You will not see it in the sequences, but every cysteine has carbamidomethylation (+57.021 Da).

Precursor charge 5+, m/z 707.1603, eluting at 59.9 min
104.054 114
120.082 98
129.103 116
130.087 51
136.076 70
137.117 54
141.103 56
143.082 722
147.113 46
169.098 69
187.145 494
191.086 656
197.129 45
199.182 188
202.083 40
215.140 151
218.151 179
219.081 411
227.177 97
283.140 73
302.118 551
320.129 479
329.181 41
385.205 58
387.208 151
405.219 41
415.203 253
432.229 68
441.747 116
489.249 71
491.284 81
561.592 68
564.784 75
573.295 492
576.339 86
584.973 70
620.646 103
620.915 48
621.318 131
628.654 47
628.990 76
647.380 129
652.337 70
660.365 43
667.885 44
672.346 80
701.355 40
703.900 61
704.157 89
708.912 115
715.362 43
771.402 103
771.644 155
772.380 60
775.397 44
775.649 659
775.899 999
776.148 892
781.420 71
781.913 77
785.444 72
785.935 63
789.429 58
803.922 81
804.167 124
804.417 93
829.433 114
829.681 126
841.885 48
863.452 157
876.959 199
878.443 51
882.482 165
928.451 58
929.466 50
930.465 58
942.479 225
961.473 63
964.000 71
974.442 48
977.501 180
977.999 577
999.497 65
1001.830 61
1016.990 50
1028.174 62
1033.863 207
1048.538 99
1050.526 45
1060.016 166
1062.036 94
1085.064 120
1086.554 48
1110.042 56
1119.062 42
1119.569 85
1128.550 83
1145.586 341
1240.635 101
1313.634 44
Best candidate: SMTLPSYRPAPLVSGDLRENMAPANSEATKEAK (confidence 0.90)
Modifications: none | Elemental formula: C150H247N43O51S2 | Theoretical neutral mass: 3530.7498 Da | Backbone bonds with an ion: 13 of 32 | Source protein: Rab11 family-interacting protein 1 (RAB11FIP1, Q6WKZ4) | Location: 392-424 | Organism: Homo sapiens
Matched peaks:
104.054 immonium M
129.103 y1-H2O
130.087 y1-NH3
136.076 immonium Y
147.113 y1
191.086 a2
218.151 y2
219.081 b2
283.140 internal-PAN
302.118 b3-H2O
320.129 b3
329.181 y3-H2O
415.203 b4-H2O
432.229 y8++
489.249 y9++
564.784 y11-NH3++
573.295 y11++
576.339 y5
620.646 y17+++
647.380 y6
672.346 internal-PSYRPA
863.452 y8
930.465 y17++
977.501 y9
1033.863 y29+++
1048.538 y10
1060.016 y20++
1086.554 b10-H2O
1128.550 y11-NH3
1145.586 y11

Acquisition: Material from Homo sapiens was analysed. Conditions of this sample: extract: whole proteome; method: triplex SILAC (light/medium/heavy), basic reversed-phase fractionation, Q Exactive; silac mix: light DMSO, medium lenalidomide 1 uM, heavy lenalidomide 10 uM; fraction: 14. Peptides were produced with trypsin as the protease. The data were collected using HCD fragmentation.